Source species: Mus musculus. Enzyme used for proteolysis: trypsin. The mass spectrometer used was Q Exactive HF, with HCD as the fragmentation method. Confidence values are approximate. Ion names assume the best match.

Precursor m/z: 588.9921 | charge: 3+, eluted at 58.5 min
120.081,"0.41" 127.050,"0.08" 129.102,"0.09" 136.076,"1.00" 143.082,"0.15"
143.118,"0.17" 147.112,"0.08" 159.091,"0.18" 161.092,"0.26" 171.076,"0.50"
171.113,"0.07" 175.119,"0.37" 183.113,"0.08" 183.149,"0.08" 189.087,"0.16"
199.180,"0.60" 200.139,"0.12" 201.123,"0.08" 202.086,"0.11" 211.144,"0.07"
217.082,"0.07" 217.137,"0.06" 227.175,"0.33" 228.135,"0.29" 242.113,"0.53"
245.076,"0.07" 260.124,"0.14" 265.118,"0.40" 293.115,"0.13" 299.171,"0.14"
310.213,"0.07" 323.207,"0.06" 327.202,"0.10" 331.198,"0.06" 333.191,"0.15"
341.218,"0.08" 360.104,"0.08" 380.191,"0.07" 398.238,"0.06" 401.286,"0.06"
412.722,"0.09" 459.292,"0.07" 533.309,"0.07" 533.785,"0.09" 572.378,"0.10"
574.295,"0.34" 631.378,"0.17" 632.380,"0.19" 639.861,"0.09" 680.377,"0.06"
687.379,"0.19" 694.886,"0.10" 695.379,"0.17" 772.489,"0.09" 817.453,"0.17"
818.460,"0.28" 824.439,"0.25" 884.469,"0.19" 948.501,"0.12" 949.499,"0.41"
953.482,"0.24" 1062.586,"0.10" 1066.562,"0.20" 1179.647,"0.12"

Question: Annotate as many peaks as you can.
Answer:
ion	m/z
a2	161.092
b2-H2O	171.076
y1	175.119
b2	189.087
b3-H2O	242.113
b3	260.124
int. AVQ	299.171
int. VQV	327.202
int. QVL	341.218
int. IEH	380.191
int. AVQV	398.238
y7++	412.722
y9++	533.785
y5	574.295
y11++	639.861
y6	687.379
y12-H2O++	694.886
y12-NH3++	695.379
y7	824.439
y8	953.482
y9	1066.562
y10	1179.647

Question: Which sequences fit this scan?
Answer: {"TSAVQVLIEHIGNLDR": "confident"}

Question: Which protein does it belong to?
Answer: Clathrin heavy chain 1 (Cltc, Q68FD5), residues 1079 to 1094; number of other genes with the same peptide: 1.

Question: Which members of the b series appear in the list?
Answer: b2 and b3.

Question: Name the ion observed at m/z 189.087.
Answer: m/z 189.087 = b2; the first 2 residues (TS), charge 1+.